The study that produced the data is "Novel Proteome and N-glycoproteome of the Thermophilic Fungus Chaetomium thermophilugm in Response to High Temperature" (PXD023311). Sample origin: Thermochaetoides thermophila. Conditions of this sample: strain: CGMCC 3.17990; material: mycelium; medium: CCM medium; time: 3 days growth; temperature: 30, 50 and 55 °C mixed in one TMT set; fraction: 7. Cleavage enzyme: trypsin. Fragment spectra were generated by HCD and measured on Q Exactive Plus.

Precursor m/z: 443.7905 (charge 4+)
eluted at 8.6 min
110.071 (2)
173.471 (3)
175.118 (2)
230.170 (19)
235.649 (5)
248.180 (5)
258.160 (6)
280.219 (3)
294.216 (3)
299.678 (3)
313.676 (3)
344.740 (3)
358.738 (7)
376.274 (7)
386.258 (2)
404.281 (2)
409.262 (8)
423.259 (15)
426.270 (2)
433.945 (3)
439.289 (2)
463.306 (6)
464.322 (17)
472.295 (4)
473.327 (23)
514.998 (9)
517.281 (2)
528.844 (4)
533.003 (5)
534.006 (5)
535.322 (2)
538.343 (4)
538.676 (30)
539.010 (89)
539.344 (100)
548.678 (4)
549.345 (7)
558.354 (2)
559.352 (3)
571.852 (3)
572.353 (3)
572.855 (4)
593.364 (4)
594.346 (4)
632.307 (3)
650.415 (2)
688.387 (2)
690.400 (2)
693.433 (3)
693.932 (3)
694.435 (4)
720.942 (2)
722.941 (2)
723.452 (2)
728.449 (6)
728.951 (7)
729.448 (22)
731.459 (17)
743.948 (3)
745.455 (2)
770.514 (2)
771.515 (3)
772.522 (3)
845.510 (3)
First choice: [TMT6plex]-K[TMT6plex]EEPK[TMT6plex]PK[TMT6plex] (almost certain, 99%)
Elemental formula: C70[13C]16H146N14[15N]4O20
Monoisotopic mass: 1771.1379 Da
Precursor error: -2.8 ppm
Matched intensity: 20%
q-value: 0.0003
Protein match: AMP-activated protein kinase glycogen-binding domain-containing protein (CTHT_0046280, G0S9L1)
Position in protein: 199-205
Protein's organism: Chaetomium thermophilum
Order taken from the database: P4-K5
Peak assignments:
230.170 whole tag
294.216 b1 2+
358.738 b2 2+
376.274 y1
423.259 b3 2+
433.945 b5 3+
439.289 prec-H2O 4+
464.322 y4 2+
473.327 y2
528.844 y5 2+
593.364 y6 2+
650.415 b5 2+
845.510 b3